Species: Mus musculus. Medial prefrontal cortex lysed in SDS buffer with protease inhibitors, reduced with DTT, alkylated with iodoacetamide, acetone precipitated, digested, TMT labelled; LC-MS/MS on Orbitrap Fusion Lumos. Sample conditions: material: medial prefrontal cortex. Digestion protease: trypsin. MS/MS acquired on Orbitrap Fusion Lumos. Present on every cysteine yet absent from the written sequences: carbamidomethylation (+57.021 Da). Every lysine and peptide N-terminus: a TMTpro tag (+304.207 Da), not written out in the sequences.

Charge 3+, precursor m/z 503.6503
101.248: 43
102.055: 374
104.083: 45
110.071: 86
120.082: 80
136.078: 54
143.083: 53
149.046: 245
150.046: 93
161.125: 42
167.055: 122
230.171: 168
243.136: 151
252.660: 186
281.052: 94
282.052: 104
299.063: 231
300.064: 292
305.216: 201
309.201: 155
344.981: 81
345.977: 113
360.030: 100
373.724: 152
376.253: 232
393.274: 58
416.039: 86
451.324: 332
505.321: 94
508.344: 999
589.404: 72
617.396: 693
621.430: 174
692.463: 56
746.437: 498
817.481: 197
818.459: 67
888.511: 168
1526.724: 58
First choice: AQLEAALGK [almost certain, 99%]
Elemental formula: C55[13C]14H119N13[15N]4O19
Theoretical neutral mass: 1507.9219 Da
Bonds covered: 7 of 8
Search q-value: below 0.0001
Stretches of unproven order: Q2-L3
Annotated peaks:
102.055,imm(E)
143.083,int. AA
243.136,int. LE
305.216,cleaved tag
376.253,b1
451.324,y1
508.344,y2
589.404,a3
617.396,b3
621.430,y3
692.463,y4
746.437,b4
817.481,b5
888.511,b6